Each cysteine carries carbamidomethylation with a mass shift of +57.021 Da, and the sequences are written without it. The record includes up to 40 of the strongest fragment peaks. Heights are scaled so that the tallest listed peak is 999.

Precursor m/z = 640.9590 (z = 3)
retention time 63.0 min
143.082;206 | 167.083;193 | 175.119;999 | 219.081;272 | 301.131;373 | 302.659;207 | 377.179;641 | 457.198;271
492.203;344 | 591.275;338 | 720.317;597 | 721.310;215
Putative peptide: YHPTEEPSFIEVDSDR, 0.90
Modified residues: none
Precursor mass error: +0.7 ppm
Share of listed intensity explained: 71%
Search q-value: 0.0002
Identified fragments:
143.082;206 unassigned | 167.083;193 unassigned | 175.119;999 y1 | 219.081;272 unassigned | 301.131;373 b2 | 302.659;207 unassigned | 377.179;641 y3 | 457.198;271 unassigned
492.203;344 y4 | 591.275;338 y5 | 720.317;597 y6 | 721.310;215 unassigned

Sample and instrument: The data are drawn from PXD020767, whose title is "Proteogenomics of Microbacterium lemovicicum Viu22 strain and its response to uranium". Taxonomy: Microbacterium sp. LEw-1055. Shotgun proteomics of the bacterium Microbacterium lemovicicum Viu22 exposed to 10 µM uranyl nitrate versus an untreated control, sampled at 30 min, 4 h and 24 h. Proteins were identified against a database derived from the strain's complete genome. Sample conditions: strain: Viu22. Enzyme used for proteolysis: trypsin. Acquisition was done on Q Exactive HF.